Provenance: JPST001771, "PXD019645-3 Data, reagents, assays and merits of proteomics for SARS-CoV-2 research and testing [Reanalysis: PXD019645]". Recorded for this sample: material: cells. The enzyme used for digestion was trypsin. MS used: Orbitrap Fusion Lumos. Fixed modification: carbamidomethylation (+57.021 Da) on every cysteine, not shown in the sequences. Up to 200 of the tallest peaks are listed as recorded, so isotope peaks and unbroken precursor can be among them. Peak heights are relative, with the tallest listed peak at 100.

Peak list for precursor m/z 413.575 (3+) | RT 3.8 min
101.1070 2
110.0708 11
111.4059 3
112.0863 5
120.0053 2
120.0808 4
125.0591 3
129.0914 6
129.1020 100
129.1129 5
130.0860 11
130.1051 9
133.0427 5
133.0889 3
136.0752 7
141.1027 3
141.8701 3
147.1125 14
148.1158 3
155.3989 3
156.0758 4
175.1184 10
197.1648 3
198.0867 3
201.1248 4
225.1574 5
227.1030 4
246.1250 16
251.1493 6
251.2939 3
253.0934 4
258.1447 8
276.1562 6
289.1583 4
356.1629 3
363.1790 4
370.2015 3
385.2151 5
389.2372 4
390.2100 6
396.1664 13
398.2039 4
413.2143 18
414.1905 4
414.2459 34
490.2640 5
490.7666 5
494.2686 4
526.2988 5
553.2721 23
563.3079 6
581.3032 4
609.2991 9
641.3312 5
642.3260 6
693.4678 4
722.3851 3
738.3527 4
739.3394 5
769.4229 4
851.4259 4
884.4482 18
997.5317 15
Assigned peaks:
  147.11 y1 +K
  276.16 y2 +E
  389.24 y3 +L
  526.30 y4 +H
  641.33 y5 +D
  769.42 y6 +K
  385.22 y6++
  884.45 y7 +D
  997.53 y8 +L
  563.31 y9++ +K
  129.10 y1-H2O
  130.09 y1-NH3
  258.14 y2-H2O
  490.26 y8-H2O++
  225.16 b2-NH3
  101.11 K immonium
  110.07 H immonium
  130.11 y1-H2O isotope
  148.12 y1 isotope
  490.77 y8-H2O++ isotope
Putative peptide: LKLDKDHLEK
Estimated confidence: 99%
Explained intensity: 47%; Bonds covered: 9 of 9; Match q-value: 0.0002